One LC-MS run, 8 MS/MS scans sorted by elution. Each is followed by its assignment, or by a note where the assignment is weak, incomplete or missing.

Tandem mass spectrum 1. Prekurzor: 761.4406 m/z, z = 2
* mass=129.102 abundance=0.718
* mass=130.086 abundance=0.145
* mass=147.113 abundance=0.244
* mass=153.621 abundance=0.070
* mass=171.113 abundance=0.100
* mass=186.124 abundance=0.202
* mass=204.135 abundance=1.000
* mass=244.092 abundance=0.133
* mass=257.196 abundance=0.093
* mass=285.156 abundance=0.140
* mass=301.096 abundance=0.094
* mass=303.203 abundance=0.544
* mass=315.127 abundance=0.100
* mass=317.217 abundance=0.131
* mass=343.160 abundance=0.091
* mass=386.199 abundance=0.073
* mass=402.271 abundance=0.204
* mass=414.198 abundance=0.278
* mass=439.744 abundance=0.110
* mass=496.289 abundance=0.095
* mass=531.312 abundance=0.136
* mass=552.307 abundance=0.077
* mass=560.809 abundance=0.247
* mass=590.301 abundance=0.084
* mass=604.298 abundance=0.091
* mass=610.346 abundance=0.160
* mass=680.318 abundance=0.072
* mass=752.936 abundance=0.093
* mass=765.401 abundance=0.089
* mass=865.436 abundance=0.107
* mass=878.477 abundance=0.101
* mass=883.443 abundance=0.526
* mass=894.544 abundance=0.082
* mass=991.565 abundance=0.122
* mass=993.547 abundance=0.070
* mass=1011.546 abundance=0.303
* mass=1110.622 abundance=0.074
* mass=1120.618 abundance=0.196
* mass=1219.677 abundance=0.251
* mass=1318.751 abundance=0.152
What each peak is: y1 +K 147.113, y2 +G 204.135, y3 +V 303.203, y4 +V 402.271, y5 +E 531.312, y8 +HLI 894.544, b2 +KK 257.196, b6 765.401, b7 +L 878.477, b7(2+) 439.744, b8 +I 991.565, b8(2+) 496.289, b9 +E 1120.618, b9(2+) 560.809, b10 +V 1219.677, b10(2+) 610.346, b11 +V 1318.751, y1-H2O 129.102, y1-NH3 130.086, y2-H2O 186.124, b9-NH3(2+) 552.307, precursor-NH3(2+) 752.936
Proposed peptides:
1. KKEQNHLIEVVGK, moderate
Neutral mass: 1520.867 Da

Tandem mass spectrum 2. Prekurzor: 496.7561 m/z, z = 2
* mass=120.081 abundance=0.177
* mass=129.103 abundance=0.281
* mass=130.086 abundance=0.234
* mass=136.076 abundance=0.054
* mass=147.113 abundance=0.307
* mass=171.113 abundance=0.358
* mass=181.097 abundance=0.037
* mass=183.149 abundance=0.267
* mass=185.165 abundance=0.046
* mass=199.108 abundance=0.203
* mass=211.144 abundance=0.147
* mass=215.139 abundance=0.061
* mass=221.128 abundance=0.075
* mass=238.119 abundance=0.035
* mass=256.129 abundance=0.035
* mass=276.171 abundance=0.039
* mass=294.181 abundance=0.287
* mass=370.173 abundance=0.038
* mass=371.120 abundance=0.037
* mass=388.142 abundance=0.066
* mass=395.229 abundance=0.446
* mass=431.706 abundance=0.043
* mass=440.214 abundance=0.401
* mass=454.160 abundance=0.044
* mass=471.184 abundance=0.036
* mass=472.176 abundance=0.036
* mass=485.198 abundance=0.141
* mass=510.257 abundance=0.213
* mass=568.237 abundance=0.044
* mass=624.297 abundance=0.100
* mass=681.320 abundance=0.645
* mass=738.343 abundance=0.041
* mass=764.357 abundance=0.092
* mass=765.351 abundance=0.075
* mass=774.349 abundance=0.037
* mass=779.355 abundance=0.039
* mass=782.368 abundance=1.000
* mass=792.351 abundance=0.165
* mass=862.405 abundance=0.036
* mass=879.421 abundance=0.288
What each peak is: y1 +K 147.113, y2 +F 294.181, y3 +T 395.229, y4 +N[Deamidated] 510.257, y5 +N 624.297, y6 +G 681.320, y7 +T 782.368, y8 +P 879.421, y8(2+) 440.214, b2 +IP 211.144, y1-H2O 129.103, y1-NH3 130.086, y2-H2O 276.171, y7-H2O 764.357, a2 183.149, internal PT-CO 171.113, internal PT-H2O 181.097, internal PT 199.108, internal PTG-H2O 238.119, internal PTG 256.129, internal PTGN 370.173, internal PTGNN[Deamidated] 485.198, imm F 120.081
Proposed peptides:
1. IPTGNN[Deamidated]TFK, very strong
Mods: deamidation on N6
Molecular formula: C44H69N11O15
Precursor mass error: +0.2 ppm
Explained intensity: 86%
Cleavages seen: 8 of 8
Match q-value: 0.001
Neutral mass: 991.498 Da
Order not shown by the fragments: none

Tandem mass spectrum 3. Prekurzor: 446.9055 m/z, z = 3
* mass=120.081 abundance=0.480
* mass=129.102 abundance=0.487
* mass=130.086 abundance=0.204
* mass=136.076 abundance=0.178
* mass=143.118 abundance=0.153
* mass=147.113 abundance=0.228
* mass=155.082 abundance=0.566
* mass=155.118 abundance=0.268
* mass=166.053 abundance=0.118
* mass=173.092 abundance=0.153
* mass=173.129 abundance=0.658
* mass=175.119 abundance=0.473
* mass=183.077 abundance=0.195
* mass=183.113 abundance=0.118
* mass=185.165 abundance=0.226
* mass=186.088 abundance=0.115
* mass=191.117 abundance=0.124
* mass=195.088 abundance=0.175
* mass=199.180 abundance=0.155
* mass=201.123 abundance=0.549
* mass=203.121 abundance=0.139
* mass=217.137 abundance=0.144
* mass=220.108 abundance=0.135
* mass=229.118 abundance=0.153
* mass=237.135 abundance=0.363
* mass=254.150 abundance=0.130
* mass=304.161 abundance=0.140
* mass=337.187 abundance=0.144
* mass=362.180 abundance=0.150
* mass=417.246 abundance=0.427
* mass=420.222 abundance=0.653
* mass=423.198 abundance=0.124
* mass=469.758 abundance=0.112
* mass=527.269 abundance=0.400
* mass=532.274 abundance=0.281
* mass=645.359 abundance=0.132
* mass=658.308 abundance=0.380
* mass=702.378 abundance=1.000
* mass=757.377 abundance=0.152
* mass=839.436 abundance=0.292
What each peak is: no assignments
Proposed peptides: no peptide assigned
Neutral mass: 1337.695 Da

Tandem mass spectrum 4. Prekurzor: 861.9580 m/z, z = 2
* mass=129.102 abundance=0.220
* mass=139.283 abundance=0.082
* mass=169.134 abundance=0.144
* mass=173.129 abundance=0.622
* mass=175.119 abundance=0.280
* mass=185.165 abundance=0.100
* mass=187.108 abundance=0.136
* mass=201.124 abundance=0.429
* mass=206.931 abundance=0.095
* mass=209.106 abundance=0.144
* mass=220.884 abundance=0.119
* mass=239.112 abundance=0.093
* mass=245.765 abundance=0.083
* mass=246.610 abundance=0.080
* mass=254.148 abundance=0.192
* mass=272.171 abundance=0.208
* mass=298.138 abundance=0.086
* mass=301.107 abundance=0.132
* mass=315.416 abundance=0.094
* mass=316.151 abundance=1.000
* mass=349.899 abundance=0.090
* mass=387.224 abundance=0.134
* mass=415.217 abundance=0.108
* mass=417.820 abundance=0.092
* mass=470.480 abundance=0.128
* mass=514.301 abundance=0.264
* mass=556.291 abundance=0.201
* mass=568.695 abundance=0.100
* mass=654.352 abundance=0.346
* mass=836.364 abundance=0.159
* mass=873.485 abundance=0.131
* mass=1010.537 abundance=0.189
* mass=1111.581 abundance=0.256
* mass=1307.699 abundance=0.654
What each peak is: y1 +R 175.119, y8 1010.537, y9 +T 1111.581, y9(2+) 556.291, y11 +PV 1307.699, y11(2+) 654.352, b2 +TV 201.124, b3 +D 316.151, b4 +V 415.217, b3-H2O 298.138, a2 173.129, a4 387.224, internal TH 239.112
Proposed peptides:
1. TVDVPVTHEEVVIER picked at isotope +1, strong
Mods: none
Molecular formula: C75H124N20O26
Explained intensity: 61%
Cleavages seen: 6 of 14
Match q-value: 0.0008
Neutral mass: 1721.901 Da (M+1 peak)
Order not shown by the fragments: T1-V2, P5-V6, H8-E14

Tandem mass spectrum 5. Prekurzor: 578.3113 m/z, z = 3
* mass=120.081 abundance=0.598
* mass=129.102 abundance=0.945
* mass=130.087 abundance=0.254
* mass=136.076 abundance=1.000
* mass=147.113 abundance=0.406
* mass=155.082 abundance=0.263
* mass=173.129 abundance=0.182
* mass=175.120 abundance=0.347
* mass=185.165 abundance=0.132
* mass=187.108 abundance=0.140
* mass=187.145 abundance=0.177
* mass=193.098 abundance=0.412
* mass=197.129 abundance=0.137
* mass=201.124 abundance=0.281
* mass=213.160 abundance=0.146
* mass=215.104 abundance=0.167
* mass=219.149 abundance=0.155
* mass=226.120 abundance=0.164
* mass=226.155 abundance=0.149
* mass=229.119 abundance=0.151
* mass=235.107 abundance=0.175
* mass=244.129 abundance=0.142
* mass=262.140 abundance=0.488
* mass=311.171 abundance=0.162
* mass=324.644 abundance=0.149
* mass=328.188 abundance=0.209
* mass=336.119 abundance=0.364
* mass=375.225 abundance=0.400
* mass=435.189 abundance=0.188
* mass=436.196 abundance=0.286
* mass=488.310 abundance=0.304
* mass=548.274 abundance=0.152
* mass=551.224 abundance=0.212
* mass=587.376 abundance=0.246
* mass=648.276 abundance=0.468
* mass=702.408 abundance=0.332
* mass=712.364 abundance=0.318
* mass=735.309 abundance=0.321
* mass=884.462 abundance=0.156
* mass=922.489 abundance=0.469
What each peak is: y1 +K 147.113, y2 +D 262.140, y3 +L 375.225, y4 +L 488.310, y5 +V 587.376, y6 +D 702.408, y8 +GY 922.489, b7 712.364, y1-H2O 129.102, y1-NH3 130.087, y2-H2O 244.129, internal PGVG 311.171, internal DVL 328.188, internal GYD 336.119, internal VGYD 435.189, imm Y 136.076
Proposed peptides:
1. VKNSEPGVGYDVLLDK, moderate
Neutral mass: 1731.912 Da

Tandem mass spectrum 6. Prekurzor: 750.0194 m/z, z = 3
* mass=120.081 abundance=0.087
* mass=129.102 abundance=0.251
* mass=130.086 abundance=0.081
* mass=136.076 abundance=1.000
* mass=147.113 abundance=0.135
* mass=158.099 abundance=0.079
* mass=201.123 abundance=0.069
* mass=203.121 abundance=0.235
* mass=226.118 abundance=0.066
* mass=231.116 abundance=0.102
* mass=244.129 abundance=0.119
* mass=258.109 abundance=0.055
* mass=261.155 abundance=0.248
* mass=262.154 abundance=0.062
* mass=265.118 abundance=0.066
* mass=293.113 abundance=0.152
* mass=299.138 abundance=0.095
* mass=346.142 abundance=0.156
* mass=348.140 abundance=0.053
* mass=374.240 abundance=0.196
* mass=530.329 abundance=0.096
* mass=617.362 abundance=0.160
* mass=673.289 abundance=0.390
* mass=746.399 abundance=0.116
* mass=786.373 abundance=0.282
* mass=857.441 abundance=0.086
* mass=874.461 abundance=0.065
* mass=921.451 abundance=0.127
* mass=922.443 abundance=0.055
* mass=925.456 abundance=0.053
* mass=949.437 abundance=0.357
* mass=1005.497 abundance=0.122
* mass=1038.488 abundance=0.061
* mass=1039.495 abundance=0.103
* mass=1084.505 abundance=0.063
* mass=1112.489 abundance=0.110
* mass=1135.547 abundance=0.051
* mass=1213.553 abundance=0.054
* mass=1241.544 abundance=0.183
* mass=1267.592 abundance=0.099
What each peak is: y1 +K 147.113, y2 +N 261.155, y3 +I 374.240, y5 +GV 530.329, y6 +S 617.362, y7 +E 746.399, y8 +Q 874.461, y9 +M 1005.497, b6 673.289, b7 +L 786.373, b8 +Y 949.437, b9 +Y 1112.489, b10 +E 1241.544, y1-H2O 129.102, y1-NH3 130.086, y2-NH3 244.129, y8-NH3 857.441, a9 1084.505, a10 1213.553, internal QE 258.109, internal YE-CO 265.118, internal YE 293.113, imm Y 136.076
Proposed peptides:
1. TREGNDLYYEMQESGVINK picked at isotope +2, very strong
Mods: none
Molecular formula: C95H148N26O35S
Explained intensity: 74%
Cleavages seen: 12 of 18
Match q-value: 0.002
Neutral mass: 2247.036 Da (M+2 peak)
Order not shown by the fragments: T1-D6, G15-V16

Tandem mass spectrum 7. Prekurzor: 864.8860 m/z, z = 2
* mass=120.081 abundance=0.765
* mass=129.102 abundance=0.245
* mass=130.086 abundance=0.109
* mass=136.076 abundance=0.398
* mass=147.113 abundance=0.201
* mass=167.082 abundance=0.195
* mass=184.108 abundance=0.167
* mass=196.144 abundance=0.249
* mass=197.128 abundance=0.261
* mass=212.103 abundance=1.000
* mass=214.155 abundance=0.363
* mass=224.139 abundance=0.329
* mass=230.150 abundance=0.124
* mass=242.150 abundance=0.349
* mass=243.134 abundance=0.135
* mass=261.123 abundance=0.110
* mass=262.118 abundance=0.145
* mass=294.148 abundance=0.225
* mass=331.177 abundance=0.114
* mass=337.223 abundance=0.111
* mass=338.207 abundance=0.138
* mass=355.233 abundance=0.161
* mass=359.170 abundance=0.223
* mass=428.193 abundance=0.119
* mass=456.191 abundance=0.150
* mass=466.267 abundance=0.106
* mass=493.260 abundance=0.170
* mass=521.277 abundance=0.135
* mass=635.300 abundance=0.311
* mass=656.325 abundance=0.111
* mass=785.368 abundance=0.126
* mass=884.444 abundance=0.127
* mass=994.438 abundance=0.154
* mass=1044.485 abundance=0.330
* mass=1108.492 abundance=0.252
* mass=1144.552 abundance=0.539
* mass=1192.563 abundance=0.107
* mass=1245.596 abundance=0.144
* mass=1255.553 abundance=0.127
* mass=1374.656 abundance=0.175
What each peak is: y1 +K 147.113, y2 +M[Oxidation] 294.148, y4 +NL 521.277, y9 994.438, y11 +GG 1108.492, y12 +F 1255.553, b3 +GGF 262.118, b4 +P 359.170, y1-H2O 129.102, y1-NH3 130.086, y2-CH4SO 230.150, y11-CH4SO 1044.485, b5-NH3 456.191, a4 331.177, imm F 120.081
Proposed peptides:
1. GGFPNFGGGGNMNNLM[Oxidation]K picked at isotope +1, strong
Mods: oxidation on M16
Molecular formula: C73H110N22O23S2
Explained intensity: 35%
Cleavages seen: 8 of 16
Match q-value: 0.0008
Neutral mass: 1727.757 Da (M+1 peak)
Order not shown by the fragments: G1-F3, G9-N13, N14-L15

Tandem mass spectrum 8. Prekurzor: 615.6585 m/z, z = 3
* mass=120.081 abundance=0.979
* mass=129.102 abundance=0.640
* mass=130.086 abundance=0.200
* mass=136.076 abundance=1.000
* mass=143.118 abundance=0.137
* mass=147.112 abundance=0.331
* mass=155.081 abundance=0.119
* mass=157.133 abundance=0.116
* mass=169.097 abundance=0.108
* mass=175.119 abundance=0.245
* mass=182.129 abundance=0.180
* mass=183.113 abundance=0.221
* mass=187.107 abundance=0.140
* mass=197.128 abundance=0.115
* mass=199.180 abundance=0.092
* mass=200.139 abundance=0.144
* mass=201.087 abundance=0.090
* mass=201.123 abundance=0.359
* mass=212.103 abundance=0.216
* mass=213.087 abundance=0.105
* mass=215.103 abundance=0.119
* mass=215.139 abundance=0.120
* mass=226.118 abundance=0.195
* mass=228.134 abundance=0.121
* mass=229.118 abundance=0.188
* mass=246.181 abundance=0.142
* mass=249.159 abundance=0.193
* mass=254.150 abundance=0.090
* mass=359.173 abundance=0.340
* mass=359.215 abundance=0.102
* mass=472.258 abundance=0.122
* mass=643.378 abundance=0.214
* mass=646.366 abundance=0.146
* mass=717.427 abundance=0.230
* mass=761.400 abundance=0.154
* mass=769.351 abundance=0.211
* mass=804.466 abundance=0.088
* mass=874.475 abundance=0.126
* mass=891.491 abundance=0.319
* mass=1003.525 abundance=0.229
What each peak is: y1 +K 147.112, y2 +V 246.181, y6 717.427, y6(2+) 359.215, y7 +S 804.466, y8 +S 891.491, b6 769.351, y1-H2O 129.102, y1-NH3 130.086, internal NL-CO 200.139, internal PN 212.103, internal NL 228.134, internal PNF 359.173, imm F 120.081, imm Y 136.076
Proposed peptides:
1. FDKYTNLASSPNFIVK picked at isotope +1, strong
Mods: none
Molecular formula: C86H130N20O25
Explained intensity: 56%
Cleavages seen: 6 of 15
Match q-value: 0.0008
Neutral mass: 1843.954 Da (M+1 peak)
Order not shown by the fragments: F1-N6, L7-A8, P11-I14

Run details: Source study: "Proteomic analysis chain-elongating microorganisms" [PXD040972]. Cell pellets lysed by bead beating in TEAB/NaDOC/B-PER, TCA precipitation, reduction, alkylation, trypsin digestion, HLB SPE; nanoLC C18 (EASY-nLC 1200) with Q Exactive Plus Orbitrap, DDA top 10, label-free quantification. The sample: organism: Clostridium kluyveri-dominated enrichment culture; material: cell pellet; medium: mineral medium. The digest was prepared with trypsin. Fragmentation type: HCD.